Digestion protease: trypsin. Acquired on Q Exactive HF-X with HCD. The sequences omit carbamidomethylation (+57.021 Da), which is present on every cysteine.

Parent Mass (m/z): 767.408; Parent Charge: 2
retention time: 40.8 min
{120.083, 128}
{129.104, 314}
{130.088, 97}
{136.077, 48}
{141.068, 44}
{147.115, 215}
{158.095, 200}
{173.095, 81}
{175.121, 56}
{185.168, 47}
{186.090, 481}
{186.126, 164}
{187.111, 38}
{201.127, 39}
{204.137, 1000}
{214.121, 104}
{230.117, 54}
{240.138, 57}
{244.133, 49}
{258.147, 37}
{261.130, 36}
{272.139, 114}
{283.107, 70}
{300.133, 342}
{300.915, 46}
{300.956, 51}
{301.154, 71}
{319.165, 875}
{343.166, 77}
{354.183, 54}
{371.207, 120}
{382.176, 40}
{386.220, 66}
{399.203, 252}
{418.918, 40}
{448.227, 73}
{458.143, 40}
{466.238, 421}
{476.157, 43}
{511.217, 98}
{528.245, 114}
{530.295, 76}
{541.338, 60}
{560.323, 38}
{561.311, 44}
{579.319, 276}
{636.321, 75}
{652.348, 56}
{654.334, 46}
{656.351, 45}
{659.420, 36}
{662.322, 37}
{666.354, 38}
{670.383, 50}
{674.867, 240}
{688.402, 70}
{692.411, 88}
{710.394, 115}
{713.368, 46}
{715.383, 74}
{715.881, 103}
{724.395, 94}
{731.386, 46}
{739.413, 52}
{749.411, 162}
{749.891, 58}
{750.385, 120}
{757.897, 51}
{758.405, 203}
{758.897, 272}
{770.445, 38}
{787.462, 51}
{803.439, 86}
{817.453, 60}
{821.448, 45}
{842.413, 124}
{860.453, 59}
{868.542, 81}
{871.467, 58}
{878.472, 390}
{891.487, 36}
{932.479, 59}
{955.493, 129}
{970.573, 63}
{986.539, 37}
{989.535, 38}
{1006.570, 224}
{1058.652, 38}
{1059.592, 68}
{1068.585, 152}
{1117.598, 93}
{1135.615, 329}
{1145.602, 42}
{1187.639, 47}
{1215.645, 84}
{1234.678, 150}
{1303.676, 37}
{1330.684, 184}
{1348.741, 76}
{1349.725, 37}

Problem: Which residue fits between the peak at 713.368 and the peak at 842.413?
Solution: The separation is 129.045, consistent with glutamate (E) at residue mass 129.043.

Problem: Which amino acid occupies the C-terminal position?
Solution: Lysine, i.e. K.

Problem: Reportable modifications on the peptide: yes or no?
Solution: Yes, it bears deamidation on N12.

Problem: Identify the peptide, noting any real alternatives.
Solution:
#1 NANVEKGEILFN(deam)GK 99%

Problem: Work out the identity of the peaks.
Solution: y1 at 147.12 | y2 at 204.14 | y3 at 319.17 | y4 at 466.24 | y5 at 579.32 | y6 at 692.41 | y7 at 821.45 | y8 at 878.47 | y9 at 1006.57 | y10 at 1135.62 | y11 at 1234.68 | y12 at 1348.74 | y12(2+) at 674.87 | y13(2+) at 710.39 | b2 at 186.09 | b3 at 300.13 | b4 at 399.20 | b5 at 528.25 | b6 at 656.35 | b7 at 713.37 | b8 at 842.41 | b9 at 955.49 | b10 at 1068.59 | b11 at 1215.65 | b12 at 1330.68 | y1-H2O at 129.10 | y1-NH3 at 130.09 | y2-H2O at 186.13 | y2-NH3 at 187.11 | y3-H2O at 301.15 | y4-H2O at 448.23 | y7-H2O at 803.44 | y8-H2O at 860.45 | y9-NH3 at 989.54 | y10-H2O at 1117.60 | y12-NH3(2+) at 666.35 | b3-NH3 at 283.11 | b4-NH3 at 382.18 | b5-NH3 at 511.22 | a2 at 158.10 | a3 at 272.14 | a4 at 371.21 | p-H2O(2+) at 758.41 | p-NH3(2+) at 758.90 | internal NV at 214.12 | internal EK-H2O at 240.14 | internal EK at 258.15 | internal NVE at 343.17 | imm. F at 120.08